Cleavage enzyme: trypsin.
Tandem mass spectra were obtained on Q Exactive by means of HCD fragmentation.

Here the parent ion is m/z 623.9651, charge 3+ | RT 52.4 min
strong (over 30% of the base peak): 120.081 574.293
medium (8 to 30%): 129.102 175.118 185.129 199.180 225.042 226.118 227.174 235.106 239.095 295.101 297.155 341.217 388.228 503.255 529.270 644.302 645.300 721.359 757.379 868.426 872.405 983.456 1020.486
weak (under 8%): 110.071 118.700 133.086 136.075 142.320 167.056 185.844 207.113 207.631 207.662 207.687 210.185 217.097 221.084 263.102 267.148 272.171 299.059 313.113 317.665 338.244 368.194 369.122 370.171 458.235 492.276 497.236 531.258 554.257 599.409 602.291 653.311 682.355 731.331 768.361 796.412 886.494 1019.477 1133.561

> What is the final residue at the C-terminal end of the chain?
R = arginine.

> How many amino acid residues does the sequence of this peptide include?
17 residues in total.

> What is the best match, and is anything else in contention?
1) FSPQAAEGVDFFADNVR [high]

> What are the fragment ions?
{"120.081": "imm. F", "574.293": "y5", "721.359": "y6", "175.118": "y1", "235.106": "b2", "503.255": "y4", "983.456": "y8", "868.426": "y7", "388.228": "y3", "226.118": "int(PQ)", "297.155": "int(PQA)", "554.257": "int(PQAAEG)", "497.236": "int(PQAAE)", "368.194": "int(PQAA)", "263.102": "int(DF)", "207.113": "a2", "217.097": "b2-H2O", "602.291": "b6", "531.258": "b5", "731.331": "b7"}

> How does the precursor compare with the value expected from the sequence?
Error +2.2 ppm vs. calculated m/z 623.9637.

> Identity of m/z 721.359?
m/z 721.359 is due to y6, that is, the last 6 residues (FADNVR), charge 1+.

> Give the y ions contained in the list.
y1, y3, y4, y5, y6, y7 and y8.